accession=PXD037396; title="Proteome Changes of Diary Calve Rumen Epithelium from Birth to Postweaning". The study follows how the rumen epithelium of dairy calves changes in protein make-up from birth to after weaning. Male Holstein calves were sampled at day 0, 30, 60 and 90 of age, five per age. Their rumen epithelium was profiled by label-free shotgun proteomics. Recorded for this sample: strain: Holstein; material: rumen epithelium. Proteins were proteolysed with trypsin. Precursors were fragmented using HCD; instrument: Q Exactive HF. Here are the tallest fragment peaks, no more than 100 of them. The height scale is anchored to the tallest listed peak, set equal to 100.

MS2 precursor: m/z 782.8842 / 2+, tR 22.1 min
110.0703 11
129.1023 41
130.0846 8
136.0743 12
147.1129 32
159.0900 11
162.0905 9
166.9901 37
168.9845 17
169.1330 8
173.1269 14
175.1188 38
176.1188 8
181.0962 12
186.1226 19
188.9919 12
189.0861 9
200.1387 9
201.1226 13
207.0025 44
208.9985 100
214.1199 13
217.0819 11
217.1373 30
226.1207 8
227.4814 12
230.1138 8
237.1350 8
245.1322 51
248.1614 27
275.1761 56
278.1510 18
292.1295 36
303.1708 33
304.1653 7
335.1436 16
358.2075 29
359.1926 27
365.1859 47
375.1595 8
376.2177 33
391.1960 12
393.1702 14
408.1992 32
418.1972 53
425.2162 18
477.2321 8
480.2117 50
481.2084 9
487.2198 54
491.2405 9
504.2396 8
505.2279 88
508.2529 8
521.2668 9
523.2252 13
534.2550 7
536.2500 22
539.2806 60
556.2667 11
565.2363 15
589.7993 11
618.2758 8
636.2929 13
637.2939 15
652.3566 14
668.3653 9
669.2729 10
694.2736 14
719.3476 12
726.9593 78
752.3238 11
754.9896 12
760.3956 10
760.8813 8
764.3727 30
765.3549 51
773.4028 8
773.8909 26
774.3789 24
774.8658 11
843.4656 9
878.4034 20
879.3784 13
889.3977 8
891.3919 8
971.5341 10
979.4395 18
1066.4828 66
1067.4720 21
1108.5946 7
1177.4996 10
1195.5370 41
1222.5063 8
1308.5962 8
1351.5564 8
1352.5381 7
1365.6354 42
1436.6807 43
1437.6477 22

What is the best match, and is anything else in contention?
* KAGLESTLAETEC[Carbamidomethyl]R, probability 0.99

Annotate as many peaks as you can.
{"y9": 1066.4828, "y13": 1436.6807, "y12": 1365.6354, "y10": 1195.5370, "y1": 175.1188, "prec-H2O++": 773.8909, "prec-NH3++": 774.3789, "y7": 878.4034, "y8": 979.4395, "y2": 335.1436, "y4": 565.2363, "y5": 694.2736, "y10-H2O": 1177.4996, "b2": 200.1387, "y11": 1308.5962}

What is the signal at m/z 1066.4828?
m/z: 1066.4828 | Ion: y9 | Description: the last 9 residues (STLAETECR), charge 1+

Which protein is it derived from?
KRT15 protein (KRT15, Q17QL7), residues 341 to 354; the same sequence is also encoded elsewhere (other genes: 1).

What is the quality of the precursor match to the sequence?
The theoretical m/z is 782.8854, which gives an error of -1.5 ppm.